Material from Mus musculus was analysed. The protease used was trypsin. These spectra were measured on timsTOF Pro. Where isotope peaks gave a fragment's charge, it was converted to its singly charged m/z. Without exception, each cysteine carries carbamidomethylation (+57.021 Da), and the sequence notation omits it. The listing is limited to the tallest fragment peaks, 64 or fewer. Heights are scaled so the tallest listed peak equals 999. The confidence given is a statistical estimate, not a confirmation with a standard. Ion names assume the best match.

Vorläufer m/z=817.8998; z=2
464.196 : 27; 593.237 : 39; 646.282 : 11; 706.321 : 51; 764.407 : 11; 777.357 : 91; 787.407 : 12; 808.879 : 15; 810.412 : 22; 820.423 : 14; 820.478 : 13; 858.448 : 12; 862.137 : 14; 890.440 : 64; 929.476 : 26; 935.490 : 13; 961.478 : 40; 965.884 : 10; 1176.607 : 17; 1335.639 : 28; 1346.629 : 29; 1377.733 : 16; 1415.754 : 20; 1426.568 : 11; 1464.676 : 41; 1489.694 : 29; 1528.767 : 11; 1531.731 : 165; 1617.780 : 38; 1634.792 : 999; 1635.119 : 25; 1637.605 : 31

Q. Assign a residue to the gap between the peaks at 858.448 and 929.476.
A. The match is alanine (A): gap 71.028, residue mass 71.037.

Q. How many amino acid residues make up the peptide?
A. The peptide is 13 residues long.

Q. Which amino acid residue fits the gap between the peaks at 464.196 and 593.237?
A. The step is 129.041; glutamate (E) has residue mass 129.043 and matches it.

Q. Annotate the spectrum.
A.
* 464.196 = y3
* 593.237 = y4
* 706.321 = y5
* 777.357 = y6
* 890.440 = y7
* 961.478 = y8
* 1335.639 = y10
* 1464.676 = y11
* 858.448 = b7
* 929.476 = b8
* 1634.792 = precursor

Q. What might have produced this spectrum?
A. VAECK[+86.0368]ALALECER (strong)

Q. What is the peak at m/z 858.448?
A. m/z 858.448: b7, the first 7 residues (VAECKAL), charge 1+.

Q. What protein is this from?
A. Uveal autoantigen with coiled-coil domains and ankyrin repeats (Uaca, Q8CGB3), residues 476 to 488.

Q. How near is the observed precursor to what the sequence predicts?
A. The deviation from the calculated m/z of 817.8975 is +2.9 ppm.

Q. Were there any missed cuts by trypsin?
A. Missed sites: 0.